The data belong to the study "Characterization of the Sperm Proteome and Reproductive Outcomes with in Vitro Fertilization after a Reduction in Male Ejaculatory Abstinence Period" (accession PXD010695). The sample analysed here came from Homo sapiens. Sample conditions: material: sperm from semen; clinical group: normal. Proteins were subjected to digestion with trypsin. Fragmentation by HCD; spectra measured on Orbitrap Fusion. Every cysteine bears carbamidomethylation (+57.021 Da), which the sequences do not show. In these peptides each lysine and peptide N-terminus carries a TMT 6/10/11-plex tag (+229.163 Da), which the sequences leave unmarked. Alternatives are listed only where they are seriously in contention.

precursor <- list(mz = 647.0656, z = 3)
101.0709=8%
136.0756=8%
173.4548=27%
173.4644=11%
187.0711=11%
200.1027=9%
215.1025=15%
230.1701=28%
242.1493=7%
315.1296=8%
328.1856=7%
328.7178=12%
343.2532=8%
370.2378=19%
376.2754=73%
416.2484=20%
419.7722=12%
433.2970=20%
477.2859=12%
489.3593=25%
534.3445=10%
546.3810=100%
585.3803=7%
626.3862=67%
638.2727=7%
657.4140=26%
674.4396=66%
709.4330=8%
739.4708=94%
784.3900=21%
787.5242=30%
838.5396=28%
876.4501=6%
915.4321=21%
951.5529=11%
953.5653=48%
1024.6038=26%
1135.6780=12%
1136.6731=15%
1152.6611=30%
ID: WPLIVDAQLQGIK
How sure: 0.99
PTMs: only the fixed ones
Theoretical neutral mass: 1938.1708 Da
Precursor mass error: +2.1 ppm
Cleavages seen: 11 of 12
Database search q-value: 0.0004
Protein's organism: Homo sapiens
Order taken from the database: P2-L3
Peaks accounted for: Imm-Q 101.0709, int(DA) 187.0711, int(AQ) 200.1027, int(VD) 215.1025, tag ion 230.1701, int(QL) 242.1493, int(DAQ) 315.1296, int(IVD) 328.1856, y1 376.2754, b1 416.2484, y2 489.3593, y3 546.3810, b3 626.3862, y4 674.4396, b4 739.4708, y5 787.5242, b5 838.5396, b6 953.5653, b7 1024.6038, b8 1152.6611